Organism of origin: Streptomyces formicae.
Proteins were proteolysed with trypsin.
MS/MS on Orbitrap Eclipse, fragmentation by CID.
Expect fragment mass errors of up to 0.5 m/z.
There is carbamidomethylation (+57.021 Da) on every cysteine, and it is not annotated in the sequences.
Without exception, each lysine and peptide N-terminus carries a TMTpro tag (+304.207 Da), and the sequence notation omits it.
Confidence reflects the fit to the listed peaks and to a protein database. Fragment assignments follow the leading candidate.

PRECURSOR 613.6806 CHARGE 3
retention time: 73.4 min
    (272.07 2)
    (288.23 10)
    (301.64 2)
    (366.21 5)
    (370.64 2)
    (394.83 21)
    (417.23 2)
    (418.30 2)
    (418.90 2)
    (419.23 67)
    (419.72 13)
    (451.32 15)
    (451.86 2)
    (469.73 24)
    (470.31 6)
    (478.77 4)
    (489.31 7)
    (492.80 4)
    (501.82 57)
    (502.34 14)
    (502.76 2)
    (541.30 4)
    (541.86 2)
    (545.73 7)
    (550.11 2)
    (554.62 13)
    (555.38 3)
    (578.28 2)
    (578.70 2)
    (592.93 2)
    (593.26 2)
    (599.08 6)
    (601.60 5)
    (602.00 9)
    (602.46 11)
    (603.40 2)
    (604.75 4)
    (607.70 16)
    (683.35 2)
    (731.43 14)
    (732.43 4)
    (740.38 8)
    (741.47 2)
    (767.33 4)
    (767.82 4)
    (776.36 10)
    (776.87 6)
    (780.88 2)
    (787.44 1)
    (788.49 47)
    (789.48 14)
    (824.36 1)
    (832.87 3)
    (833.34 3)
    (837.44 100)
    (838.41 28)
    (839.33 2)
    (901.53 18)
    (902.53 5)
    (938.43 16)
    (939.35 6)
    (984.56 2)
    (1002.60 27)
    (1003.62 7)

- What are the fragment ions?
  {"288.23": "y2+", "394.83": "b5++", "417.23": "y3+", "419.23": "y7++", "451.32": "b6++ or y12+++", "469.73": "y8++", "489.31": "b2+", "492.80": "b7-H2O++", "501.82": "b7++", "541.30": "b8-H2O++", "545.73": "y10-H2O++", "554.62": "y10++", "602.46": "b3+", "603.40": "b3+ M+1", "607.70": "parent-H2O+++", "683.35": "y5+", "731.43": "b4+", "732.43": "b4+ M+1", "740.38": "y6+", "741.47": "y6+ M+1", "776.36": "b12++", "788.49": "b5+", "789.48": "b5+ M+1", "832.87": "b13++", "837.44": "y7+", "838.41": "y7+ M+1", "901.53": "b6+", "902.53": "b6+ M+1", "938.43": "y8+", "939.35": "y8+ M+1", "984.56": "b7-H2O+", "1002.60": "b7+", "1003.62": "b7+ M+1"}

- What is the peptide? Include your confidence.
  LALEGLTPGEHELR
ID confidence: near certain

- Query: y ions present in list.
  y2, y3, y5, y6, y7, y8 and y10.